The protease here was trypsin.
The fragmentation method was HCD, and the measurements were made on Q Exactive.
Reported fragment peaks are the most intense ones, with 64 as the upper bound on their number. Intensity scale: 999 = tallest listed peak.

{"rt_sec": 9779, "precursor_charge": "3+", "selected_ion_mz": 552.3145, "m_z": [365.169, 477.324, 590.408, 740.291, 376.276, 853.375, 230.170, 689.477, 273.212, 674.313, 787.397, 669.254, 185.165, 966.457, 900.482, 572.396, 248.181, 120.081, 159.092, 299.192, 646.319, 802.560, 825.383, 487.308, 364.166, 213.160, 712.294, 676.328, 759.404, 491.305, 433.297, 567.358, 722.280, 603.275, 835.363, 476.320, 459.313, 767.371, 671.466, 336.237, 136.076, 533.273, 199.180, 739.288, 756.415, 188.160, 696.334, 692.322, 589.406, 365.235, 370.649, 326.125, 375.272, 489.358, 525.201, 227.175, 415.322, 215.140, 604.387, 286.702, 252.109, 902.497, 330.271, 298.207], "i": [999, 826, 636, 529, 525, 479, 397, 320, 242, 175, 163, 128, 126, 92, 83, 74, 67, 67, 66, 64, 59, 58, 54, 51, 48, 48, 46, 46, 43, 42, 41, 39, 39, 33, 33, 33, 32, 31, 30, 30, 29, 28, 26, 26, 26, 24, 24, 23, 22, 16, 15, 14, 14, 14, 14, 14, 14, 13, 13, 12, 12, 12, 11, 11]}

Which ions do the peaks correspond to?
mz,ion
376.276,y1
489.358,y2
590.408,y3
689.477,y4
802.560,y5
853.375,b5
966.457,b6
572.396,y3-H2O
286.702,y3-H2O++
671.466,y4-H2O
336.237,y4-H2O++
835.363,b5-H2O
533.273,a3
825.383,a5
136.076,immonium Y
230.170,intact tag

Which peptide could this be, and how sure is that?
[+229.1629]-EDSEYLVTLK[+229.1629], almost certain